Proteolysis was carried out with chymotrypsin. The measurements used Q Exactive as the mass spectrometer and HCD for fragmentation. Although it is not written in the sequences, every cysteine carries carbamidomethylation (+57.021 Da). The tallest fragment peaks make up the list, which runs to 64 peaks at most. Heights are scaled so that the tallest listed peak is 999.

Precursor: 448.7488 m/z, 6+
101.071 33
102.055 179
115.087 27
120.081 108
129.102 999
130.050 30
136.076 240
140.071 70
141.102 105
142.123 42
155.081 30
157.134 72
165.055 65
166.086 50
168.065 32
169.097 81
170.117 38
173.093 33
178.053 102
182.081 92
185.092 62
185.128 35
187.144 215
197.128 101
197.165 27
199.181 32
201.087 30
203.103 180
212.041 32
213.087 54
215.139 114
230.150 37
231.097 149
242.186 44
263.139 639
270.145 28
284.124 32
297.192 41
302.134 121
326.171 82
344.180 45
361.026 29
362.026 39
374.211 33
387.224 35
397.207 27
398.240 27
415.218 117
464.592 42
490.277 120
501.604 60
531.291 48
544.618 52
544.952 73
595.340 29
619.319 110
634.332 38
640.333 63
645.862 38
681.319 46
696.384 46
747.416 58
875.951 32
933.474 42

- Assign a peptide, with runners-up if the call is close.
  ITEALIKPATEETTKKADKEARPF - 0.99

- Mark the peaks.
  102.055 (Imm-E) | 120.081 (Imm-F) | 166.086 (y1) | 187.144 (a2) | 197.128 (b2-H2O) | 215.139 (b2) | 263.139 (y2) | 270.145 (internal PAT) | 284.124 (internal TEA-H2O) | 297.192 (internal KPA) | 302.134 (internal TEA) | 326.171 (b3-H2O) | 344.180 (b3) | 374.211 (y6++) | 387.224 (a4) | 397.207 (b4-H2O) | 398.240 (internal KPAT) | 415.218 (b4) | 464.592 (y12+++) | 490.277 (y4) | 531.291 (y9++) | 595.340 (y10++) | 619.319 (y5) | 640.333 (y17+++) | 645.862 (y11++) | 696.384 (y12++) | 747.416 (y6) | 875.951 (y15++) | 933.474 (y8)

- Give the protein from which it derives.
  Ig-like domain-containing protein (A0A1I8I158), residues 186 to 209.

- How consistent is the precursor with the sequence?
  The theoretical value, m/z 448.7496, yields a relative error of -1.9 ppm.

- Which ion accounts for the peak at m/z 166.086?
  The identity of the m/z 166.086 peak is y1: the last residue (F), charge 1+.